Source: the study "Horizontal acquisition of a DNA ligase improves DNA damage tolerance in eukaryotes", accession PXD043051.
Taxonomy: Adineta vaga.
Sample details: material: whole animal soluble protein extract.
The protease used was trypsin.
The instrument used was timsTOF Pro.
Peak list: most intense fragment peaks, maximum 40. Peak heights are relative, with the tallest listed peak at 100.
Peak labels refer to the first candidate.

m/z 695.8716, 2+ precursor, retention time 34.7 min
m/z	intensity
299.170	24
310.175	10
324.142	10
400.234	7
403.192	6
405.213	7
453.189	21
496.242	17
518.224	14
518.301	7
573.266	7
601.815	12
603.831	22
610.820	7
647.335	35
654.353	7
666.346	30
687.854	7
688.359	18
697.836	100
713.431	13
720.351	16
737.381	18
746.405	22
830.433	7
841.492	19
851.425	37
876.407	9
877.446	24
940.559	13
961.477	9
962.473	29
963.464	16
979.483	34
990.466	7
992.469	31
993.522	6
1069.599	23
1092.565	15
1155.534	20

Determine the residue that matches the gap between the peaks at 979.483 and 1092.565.
gap=113.082; residue=leucine or isoleucine (L/I); residue mass=113.084

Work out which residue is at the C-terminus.
K, that is, lysine.

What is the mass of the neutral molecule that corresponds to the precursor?
Neutral mass: 1389.729 Da; formula: (m/z − 1.00728) × 2.

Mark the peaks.
y2 310.175, y4 496.242, y6 666.346, y7 737.381, y8 851.425, y9 979.483, y10 1092.565, y11^2 610.820, b3 299.170, b6 654.353, y7-NH3 720.351, y9-H2O 961.477, y11-H2O^2 601.815

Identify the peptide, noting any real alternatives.
VAQIQNAGLGEYK
Est. probability: 0.99
Other possibilities: none found

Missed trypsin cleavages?
Count: 0.